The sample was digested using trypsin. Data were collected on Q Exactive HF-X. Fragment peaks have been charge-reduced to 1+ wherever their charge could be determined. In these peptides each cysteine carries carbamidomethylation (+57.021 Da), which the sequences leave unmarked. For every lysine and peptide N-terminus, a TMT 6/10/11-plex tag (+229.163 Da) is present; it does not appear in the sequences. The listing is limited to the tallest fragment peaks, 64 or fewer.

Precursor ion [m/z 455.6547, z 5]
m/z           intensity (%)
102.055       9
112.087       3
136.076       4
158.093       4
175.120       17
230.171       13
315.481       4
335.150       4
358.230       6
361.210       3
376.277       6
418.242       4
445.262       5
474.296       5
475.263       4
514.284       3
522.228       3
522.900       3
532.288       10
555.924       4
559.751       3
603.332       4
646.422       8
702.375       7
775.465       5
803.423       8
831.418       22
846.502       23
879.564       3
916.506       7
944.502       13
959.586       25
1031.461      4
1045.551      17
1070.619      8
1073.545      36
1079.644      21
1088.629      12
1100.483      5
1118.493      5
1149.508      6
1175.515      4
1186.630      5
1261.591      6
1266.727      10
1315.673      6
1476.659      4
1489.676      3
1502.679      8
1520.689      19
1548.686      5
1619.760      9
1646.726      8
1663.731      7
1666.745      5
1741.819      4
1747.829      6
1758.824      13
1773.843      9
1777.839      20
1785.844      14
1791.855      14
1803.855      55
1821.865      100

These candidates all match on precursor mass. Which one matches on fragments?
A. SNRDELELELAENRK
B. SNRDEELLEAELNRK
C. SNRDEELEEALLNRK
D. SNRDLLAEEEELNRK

Option A, SNRDELELELAENRK. b and y ions that find a matching peak: 12 for A, 9 for B, 6 for C and 3 for D.

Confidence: 99%
Fragment assignments: 1073.545 = b7; 959.586 = y6; 846.502 = y5; 831.418 = b5; 1045.551 = a7; 230.171 = whole tag; 944.502 = b6; 1088.629 = y7; 102.055 = imm. E; 1070.619 = y7-H2O; 803.423 = a5; 646.422 = y3; 702.375 = b4; 916.506 = a6; 376.277 = y1; 1315.673 = b9; 775.465 = y4; 1186.630 = b8; 112.087 = imm. R-NH3